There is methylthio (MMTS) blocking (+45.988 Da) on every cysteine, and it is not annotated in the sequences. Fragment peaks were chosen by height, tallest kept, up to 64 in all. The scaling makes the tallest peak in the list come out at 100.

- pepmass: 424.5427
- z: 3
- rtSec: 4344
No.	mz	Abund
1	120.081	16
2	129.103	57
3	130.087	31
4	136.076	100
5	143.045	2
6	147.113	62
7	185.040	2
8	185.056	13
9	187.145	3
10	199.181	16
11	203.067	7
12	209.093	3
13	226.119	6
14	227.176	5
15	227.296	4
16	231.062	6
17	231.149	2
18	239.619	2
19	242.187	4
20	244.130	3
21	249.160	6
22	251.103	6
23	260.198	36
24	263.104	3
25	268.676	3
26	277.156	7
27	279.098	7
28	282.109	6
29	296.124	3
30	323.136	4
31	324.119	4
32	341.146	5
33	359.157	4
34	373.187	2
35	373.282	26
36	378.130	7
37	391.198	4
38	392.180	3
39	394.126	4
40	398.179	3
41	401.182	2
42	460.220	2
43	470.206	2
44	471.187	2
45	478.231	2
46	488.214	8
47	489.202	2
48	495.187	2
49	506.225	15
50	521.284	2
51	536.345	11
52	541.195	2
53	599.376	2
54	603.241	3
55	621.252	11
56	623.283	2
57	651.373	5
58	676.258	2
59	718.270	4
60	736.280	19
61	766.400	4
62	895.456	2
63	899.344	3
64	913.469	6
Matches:
1. DDKFDDYLIK - 99%
Modifications: none | Monoisotopic mass: 1270.6081 Da | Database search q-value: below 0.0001 | Order not shown by the fragments: none
Fragment annotation:
imm. F	120.081
y1-H2O	129.103
y1-NH3	130.087
imm. Y	136.076
y1	147.113
y3++	187.145
internal-LI-CO	199.181
a2	203.067
internal-LI	227.176
b2	231.062
y2-H2O	242.187
internal-DK	244.130
internal-YL-CO	249.160
internal-DY-CO	251.103
y2	260.198
internal-FD	263.104
y4++	268.676
internal-YL	277.156
internal-DY	279.098
b3-H2O	341.146
b3	359.157
y3	373.282
internal-FDD	378.130
internal-DKF	391.198
internal-DYL	392.180
internal-DDY	394.126
a4	478.231
b4-H2O	488.214
b4-NH3	489.202
b4	506.225
y8++	521.284
y4	536.345
internal-FDDY	541.195
b5-H2O	603.241
b5	621.252
y5	651.373
b6-H2O	718.270
b6	736.280
y6	766.400
y7-H2O	895.456
b7	899.344
y7	913.469

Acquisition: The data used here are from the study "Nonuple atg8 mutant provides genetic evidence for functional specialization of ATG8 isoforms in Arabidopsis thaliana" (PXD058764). Sampled organism(s): Arabidopsis thaliana. Sample details: strain: Col-0; material: seedlings, 7-day-old; extract: streptavidin pull-down of biotinylated proteins, on-bead trypsin digest. Proteins were proteolysed with trypsin. Instrument: Orbitrap Exploris 480, HCD.